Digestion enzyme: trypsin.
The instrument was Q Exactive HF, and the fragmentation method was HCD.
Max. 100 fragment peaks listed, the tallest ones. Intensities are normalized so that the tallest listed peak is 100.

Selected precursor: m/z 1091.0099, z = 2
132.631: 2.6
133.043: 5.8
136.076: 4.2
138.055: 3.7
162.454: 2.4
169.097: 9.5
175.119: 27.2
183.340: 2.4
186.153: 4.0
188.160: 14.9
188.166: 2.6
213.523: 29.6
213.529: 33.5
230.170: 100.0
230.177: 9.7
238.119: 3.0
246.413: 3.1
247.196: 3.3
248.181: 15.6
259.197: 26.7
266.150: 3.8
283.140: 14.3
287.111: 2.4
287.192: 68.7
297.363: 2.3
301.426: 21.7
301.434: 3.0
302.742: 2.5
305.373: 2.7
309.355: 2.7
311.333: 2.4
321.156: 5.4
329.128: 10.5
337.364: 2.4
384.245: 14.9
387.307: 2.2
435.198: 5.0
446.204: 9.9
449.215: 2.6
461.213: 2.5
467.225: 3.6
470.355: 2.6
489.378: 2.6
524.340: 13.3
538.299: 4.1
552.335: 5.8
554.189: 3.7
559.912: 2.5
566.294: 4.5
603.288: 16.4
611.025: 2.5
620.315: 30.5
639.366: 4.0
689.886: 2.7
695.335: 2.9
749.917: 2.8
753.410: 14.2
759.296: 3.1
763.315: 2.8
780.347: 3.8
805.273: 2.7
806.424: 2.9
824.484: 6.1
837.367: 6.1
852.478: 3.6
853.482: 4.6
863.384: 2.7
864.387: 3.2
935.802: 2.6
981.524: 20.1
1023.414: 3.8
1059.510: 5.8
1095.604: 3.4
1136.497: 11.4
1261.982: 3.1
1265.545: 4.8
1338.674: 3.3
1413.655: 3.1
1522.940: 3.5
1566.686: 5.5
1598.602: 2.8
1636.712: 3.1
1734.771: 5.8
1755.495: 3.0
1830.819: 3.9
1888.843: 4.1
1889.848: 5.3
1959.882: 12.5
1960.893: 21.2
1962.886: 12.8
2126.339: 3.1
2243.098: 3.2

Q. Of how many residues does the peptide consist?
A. Residue count: 17.

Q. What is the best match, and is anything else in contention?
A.
1) [+229.1629]-GPPASNVELC[+57.0215]M[+15.9949]C[+57.0215]PANYR	0.99

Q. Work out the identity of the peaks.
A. immonium C(cam) = 133.043; immonium Y = 136.076; y1 = 175.119; whole tag = 230.170; a1 = 259.197; int(PPA) = 266.150; int(PAN) = 283.140; b1 = 287.192; y2-NH3 = 321.156; int(C[+57.0215]PA) = 329.128; b2 = 384.245; y3-NH3 = 435.198; int(PANY) = 446.204; int(PPASN) = 467.225; a4 = 524.340; b4 = 552.335; int(PPASNV) = 566.294; y5-NH3 = 603.288; y5 = 620.315; b5 = 639.366; b6 = 753.410; y6-NH3 = 763.315; y6 = 780.347; a7 = 824.484; b7 = 852.478; y7-CH4SO = 863.384; b8 = 981.524; y8-CH4SO = 1023.414; y9-CH4SO = 1136.497; y10-CH4SO = 1265.545; y14-CH4SO = 1636.712; y16-CH4SO = 1830.819

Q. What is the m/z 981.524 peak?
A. The annotation at m/z 981.524 is b8, which stands for the first 8 residues (GPPASNVE), charge 1+.

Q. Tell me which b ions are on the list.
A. b1, b2, b4, b5, b6, b7 and b8.